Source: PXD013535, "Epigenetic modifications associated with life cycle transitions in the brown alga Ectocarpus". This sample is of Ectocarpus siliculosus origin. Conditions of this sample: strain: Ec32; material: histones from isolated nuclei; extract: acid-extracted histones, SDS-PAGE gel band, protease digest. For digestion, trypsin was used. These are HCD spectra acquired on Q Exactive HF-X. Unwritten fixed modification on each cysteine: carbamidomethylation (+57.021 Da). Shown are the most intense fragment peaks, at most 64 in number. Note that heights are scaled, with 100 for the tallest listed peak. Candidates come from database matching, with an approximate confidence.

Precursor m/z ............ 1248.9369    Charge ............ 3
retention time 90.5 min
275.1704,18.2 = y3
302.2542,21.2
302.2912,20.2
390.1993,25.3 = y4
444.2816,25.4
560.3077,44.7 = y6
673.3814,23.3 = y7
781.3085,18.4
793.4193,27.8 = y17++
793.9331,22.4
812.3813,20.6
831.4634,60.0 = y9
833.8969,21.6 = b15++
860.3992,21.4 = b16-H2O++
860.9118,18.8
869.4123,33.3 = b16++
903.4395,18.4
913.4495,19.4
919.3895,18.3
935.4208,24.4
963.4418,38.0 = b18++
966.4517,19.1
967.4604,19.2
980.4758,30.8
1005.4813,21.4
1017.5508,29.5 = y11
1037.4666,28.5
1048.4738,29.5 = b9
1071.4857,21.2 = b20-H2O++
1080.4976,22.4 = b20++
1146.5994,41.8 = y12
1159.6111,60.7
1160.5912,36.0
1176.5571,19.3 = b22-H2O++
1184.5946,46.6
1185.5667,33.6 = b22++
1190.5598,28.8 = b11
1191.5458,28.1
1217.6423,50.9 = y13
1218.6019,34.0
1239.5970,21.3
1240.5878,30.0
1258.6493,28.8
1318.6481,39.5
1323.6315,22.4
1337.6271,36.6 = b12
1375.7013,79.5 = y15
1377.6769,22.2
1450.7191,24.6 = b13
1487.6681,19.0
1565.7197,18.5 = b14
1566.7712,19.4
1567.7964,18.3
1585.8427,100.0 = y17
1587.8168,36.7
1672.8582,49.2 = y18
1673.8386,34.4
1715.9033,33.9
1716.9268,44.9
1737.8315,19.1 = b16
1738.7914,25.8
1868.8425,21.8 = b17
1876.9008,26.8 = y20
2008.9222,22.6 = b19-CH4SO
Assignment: LGLM(ox)DHLHDAAFLDTAMGM(ox)SPLGTAESVSALGLDGAK (0.85); LGLM(ox)DHLHDAAFLDTAM(ox)GMSPLGTAESVSALGLDGAK (0.10)
Positional isomers that this scan does not fully resolve.
Elemental formula: C160H258N42O55S3; Monoisotopic mass: 3743.7845 Da; Mass error: +1.2 ppm; Source protein: Mitochondrial Processing Peptidase beta subunit (MPP, D8LCM5); Position in protein: 182-218; Organism: Ectocarpus siliculosus; Order taken from the database: L1-D9, P21-L22, G23-T24, S27-V28, S29-A30, G32-L33, G35-K37